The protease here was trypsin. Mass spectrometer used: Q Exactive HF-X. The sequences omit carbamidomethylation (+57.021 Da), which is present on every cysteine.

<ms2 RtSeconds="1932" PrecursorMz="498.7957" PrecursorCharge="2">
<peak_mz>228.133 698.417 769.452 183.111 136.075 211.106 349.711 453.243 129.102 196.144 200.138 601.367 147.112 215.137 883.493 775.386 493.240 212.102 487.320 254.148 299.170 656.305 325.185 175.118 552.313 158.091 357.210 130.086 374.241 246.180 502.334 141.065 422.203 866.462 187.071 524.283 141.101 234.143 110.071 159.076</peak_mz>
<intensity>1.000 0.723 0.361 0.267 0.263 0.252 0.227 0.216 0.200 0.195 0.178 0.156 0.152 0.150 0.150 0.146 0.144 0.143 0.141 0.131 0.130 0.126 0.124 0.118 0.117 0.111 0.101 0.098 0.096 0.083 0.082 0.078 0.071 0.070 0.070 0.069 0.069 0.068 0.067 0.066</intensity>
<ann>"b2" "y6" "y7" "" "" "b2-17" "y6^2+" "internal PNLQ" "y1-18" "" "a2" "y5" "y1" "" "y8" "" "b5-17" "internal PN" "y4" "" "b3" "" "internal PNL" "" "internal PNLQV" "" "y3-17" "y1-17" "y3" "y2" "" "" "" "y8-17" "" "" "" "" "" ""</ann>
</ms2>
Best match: LNAPNLQVK
ID confidence: 99%
Modifications: none
Formula: C44H77N13O13
Monoisotopic mass: 995.5764 Da
Error: +0.5 ppm
Intensity explained: 69%
Cleavages seen: 8 of 8
Precursor neutral mass: 995.577 Da
Residues the ladder does not order: none